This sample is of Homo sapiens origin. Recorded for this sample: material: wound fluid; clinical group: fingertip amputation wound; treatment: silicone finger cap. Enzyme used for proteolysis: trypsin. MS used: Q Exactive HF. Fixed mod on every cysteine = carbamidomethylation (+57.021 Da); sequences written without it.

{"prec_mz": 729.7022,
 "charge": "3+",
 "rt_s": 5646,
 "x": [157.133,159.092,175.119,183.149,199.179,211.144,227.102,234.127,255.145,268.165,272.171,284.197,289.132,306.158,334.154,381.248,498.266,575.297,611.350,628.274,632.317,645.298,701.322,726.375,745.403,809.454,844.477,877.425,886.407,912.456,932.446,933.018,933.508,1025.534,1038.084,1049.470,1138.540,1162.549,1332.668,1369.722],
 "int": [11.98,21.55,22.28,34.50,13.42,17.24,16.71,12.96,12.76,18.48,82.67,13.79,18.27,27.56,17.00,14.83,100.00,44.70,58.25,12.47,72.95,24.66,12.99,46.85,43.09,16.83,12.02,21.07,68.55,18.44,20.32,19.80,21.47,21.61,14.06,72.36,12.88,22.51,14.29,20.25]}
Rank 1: SAGW[Oxidation]NIPIGLLYCDLPEPR
P(correct): 70%
Also possible: nothing close
Fragment annotation:
159.092 → imm W
175.119 → y1
183.149 → int(IP-28)
211.144 → int(IP)
227.102 → int(PE)
255.145 → y2-17
268.165 → int(PIG)
272.171 → y2
284.197 → int(IGL)
381.248 → int(IPIG)
498.266 → y4
611.350 → y5
628.274 → b6-17
645.298 → b6
726.375 → y6
886.407 → y7
912.456 → b9
1025.534 → b10
1049.470 → y8
1162.549 → y9
1332.668 → y11